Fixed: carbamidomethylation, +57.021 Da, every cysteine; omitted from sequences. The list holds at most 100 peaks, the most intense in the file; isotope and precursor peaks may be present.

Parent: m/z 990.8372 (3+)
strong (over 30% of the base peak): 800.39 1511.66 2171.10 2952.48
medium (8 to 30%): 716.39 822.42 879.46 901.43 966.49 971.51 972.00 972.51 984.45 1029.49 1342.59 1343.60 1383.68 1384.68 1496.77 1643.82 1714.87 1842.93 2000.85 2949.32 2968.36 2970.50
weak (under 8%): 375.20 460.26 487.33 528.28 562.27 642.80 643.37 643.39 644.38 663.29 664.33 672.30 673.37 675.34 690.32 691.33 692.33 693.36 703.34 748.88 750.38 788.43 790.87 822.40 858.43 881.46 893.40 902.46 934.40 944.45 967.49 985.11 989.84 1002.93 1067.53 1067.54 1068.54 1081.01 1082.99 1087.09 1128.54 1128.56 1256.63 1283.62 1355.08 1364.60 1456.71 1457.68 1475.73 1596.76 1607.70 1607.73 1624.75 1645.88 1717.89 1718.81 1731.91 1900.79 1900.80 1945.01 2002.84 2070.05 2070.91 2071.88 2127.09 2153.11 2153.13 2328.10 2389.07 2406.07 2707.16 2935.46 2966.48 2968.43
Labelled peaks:
375.20 → y3
703.34 → y7
800.39 → y8
901.43 → y9
1029.49 → y10
1128.56 → y11
1256.63 → y12
664.33 → y13++
2328.10 → y22
643.39 → b6
1383.68 → b13
1496.77 → b14
1643.82 → b15
1714.87 → b16
1842.93 → b17
2070.05 → b19
2171.10 → b20
1456.71 → y14-H2O
1457.68 → y14-NH3
966.49 → b9-H2O
2153.11 → b20-H2O
2970.50 → precursor
967.49 → b9-H2O iso1
1384.68 → b13 iso1
Peptide: IPTAFLPDEDQGVLFAQVQTPPGSSAER
Match confidence: highly likely, 90%
Modifications: none | Cleavages seen: 11 of 27 | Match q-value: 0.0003 | Neutral mass: 2969.490 Da
Likely interfering peptide: FVEWGANEM(ox)GLNFICDTSYNDQVLK (3+), giving y4 487.33, b4 562.27, b6 690.32, y6 716.39, y7 879.46, y9 1067.54, y11 1342.59, b12 1364.60, b13 1511.66, b14 1624.75, b17 2000.85, b23 2707.16

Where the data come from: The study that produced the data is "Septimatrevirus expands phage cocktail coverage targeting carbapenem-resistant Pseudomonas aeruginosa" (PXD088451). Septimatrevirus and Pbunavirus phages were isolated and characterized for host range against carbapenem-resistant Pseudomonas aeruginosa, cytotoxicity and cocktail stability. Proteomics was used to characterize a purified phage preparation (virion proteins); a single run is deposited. Peptides were produced with trypsin as the protease. Spectra from timsTOF HT.